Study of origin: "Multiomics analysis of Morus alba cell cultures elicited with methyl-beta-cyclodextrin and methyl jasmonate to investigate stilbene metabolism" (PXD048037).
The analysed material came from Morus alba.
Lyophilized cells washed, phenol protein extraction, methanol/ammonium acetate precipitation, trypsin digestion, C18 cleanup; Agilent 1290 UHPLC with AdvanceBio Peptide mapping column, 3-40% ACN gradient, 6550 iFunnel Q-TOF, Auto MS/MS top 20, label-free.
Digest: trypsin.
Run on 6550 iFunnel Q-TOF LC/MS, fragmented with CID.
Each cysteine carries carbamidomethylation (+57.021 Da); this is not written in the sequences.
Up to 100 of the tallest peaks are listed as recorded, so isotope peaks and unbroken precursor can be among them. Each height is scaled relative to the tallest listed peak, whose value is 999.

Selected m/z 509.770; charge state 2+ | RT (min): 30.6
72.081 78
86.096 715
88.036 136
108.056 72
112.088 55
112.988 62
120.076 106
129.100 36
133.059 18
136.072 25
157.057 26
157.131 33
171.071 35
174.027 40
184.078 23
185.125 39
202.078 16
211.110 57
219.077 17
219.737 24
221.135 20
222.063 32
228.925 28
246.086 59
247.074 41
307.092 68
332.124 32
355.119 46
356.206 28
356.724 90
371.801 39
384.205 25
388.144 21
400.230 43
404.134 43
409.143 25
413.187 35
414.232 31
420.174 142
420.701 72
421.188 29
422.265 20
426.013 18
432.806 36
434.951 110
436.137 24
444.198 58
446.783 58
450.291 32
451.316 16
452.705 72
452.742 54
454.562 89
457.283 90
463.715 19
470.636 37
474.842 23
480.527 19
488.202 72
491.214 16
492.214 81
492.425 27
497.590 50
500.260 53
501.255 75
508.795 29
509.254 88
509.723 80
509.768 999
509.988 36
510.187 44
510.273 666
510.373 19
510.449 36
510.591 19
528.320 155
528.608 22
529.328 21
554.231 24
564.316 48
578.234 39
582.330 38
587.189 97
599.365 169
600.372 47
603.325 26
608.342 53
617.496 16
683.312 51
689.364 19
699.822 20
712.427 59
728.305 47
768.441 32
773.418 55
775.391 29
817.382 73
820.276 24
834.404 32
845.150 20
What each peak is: y4 (457.28) | y5 (528.32) | y6 (599.37) | y7++ (356.72) | y8++ (414.23) | b2 (307.09) | b3 (420.17) | b4 (491.21) | y6-NH3 (582.33) | prec-NH3++ (501.26) | prec++ (509.77) | imm(L/I) (86.10) | imm(R-NH3) (112.09) | prec++ isotope (510.27) | y5 isotope (529.33) | y6 isotope (600.37)
Proposed sequence: [Formyl]-YDIAAGRPK
ID confidence: fairly confident
Modifications: formylation on the N-terminus
Theoretical neutral mass: 1017.5243 Da
Matched intensity: 49%
Bond coverage: 5 of 8
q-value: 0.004
From protein: glutathione transferase (L484_005714, W9QWL1)
Residues: 205-213
Measured neutral mass: 1017.525 Da